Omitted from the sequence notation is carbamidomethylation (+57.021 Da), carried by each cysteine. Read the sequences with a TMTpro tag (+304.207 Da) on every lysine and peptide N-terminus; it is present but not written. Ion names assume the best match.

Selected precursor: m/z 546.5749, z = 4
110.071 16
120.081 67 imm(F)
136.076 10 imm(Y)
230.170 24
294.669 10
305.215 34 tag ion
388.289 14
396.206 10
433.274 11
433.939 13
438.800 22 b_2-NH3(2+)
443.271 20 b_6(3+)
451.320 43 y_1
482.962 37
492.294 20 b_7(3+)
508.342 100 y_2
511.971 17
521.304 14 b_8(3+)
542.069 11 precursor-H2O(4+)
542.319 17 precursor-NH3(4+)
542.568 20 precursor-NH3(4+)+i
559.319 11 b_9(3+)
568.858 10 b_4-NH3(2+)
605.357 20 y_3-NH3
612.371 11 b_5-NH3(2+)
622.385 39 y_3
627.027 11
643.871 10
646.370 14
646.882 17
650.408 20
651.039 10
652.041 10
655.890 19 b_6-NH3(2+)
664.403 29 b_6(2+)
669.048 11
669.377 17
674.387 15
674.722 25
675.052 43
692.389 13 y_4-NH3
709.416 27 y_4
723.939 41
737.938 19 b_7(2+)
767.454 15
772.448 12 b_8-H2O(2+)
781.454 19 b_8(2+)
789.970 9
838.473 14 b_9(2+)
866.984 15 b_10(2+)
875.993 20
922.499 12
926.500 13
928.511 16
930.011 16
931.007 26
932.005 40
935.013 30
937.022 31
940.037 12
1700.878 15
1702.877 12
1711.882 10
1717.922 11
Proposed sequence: KRPYSSFSNGK, 98%
PTMs: only the fixed ones; Calculated mass: 2182.2680 Da; Precursor error: +1.1 ppm; Intensity explained: 48%; Protein's organism: Homo sapiens; Neutral mass: 2182.270 Da; Order not fixed by the main ion series: K1-S6

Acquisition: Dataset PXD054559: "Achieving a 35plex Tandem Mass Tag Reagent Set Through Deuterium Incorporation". The sample is from Homo sapiens. Sample conditions: material: cells. The proteins had been digested by trypsin. Fragmentation used: HCD.